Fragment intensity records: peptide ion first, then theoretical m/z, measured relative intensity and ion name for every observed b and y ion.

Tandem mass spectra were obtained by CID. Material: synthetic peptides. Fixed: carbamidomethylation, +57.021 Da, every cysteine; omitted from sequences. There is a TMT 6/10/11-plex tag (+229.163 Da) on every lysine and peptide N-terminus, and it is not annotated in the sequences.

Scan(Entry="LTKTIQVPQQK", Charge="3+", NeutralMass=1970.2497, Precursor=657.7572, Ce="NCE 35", ions=[
    (343.254,2.0,"b1+"),
    (365.226,13.0,"y4++"),
    (376.276,7.0,"y1+"),
    (401.284,3.0,"b3++"),
    (414.761,2.0,"y5++"),
    (451.807,10.0,"b4++"),
    (504.334,10.0,"y2+"),
    (508.349,14.0,"b5++"),
    (572.379,100.0,"b6++"),
    (621.913,96.0,"b7++"),
    (632.393,4.0,"y3+"),
    (729.446,74.0,"y4+"),
    (734.469,3.0,"b9++"),
    (764.485,2.0,"y9++"),
    (798.498,3.0,"b10++"),
    (801.560,1.0,"b3+"),
    (815.009,8.0,"y10++"),
    (828.514,9.0,"y5+"),
    (956.573,6.0,"y6+"),
    (1015.692,2.0,"b5+"),
    (1069.657,1.0,"y7+"),
    (1143.750,4.0,"b6+"),
    (1242.819,7.0,"b7+")
])

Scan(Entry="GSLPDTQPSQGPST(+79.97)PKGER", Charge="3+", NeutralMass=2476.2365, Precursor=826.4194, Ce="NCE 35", ions=[
    (287.192,1.0,"b1+"),
    (304.162,2.0,"y2+"),
    (359.724,2.0,"y4++"),
    (361.183,7.0,"y3+"),
    (374.224,5.0,"b2+"),
    (408.250,100.0,"y5++"),
    (487.308,18.0,"b3+"),
    (498.757,1.0,"y6++"),
    (542.273,7.0,"y7++"),
    (590.800,6.0,"y8++"),
    (619.311,12.0,"y9++"),
    (683.340,2.0,"y10++"),
    (699.387,52.0,"b5+"),
    (718.441,5.0,"y4+"),
    (726.856,21.0,"y11++"),
    (775.382,29.0,"y12++"),
    (800.435,93.0,"b6+"),
    (815.494,12.0,"y5+"),
    (889.935,34.0,"y14++"),
    (928.494,32.0,"b7+"),
    (947.449,5.0,"y15++"),
    (995.975,5.0,"y16++"),
    (996.508,9.0,"y6+"),
    (1025.547,1.0,"b8+"),
    (1052.517,3.0,"y17++"),
    (1059.038,18.0,"b16++"),
    (1083.540,2.0,"y7+"),
    (1087.548,6.0,"b17++"),
    (1096.033,3.0,"y18++"),
    (1112.578,13.0,"b9+"),
    (1152.070,24.0,"b18++"),
    (1180.593,2.0,"y8+"),
    (1237.614,3.0,"y9+"),
    (1240.637,7.0,"b10+"),
    (1297.659,6.0,"b11+"),
    (1452.705,2.0,"y11+"),
    (1481.743,1.0,"b13+"),
    (1549.757,2.0,"y12+")
])

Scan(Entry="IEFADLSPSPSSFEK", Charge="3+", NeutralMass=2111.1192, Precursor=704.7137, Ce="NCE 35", ions=[
    (326.697,3.0,"y3++"),
    (343.254,2.0,"b1+"),
    (376.276,49.0,"y1+"),
    (462.255,55.0,"y6++"),
    (472.297,2.0,"b2+"),
    (505.318,28.0,"y2+"),
    (554.298,100.0,"y8++"),
    (597.814,21.0,"y9++"),
    (619.365,9.0,"b3+"),
    (652.387,25.0,"y3+"),
    (654.356,7.0,"y10++"),
    (690.402,39.0,"b4+"),
    (711.869,3.0,"y11++"),
    (739.419,11.0,"y4+"),
    (747.388,7.0,"y12++"),
    (805.429,18.0,"b5+"),
    (820.922,4.0,"y13++"),
    (826.451,9.0,"y5+"),
    (885.443,2.0,"y14++"),
    (918.513,23.0,"b6+"),
    (923.504,20.0,"y6+"),
    (1005.545,78.0,"b7+"),
    (1010.536,5.0,"y7+"),
    (1107.588,17.0,"y8+"),
    (1189.630,14.0,"b9+"),
    (1194.620,3.0,"y9+")
])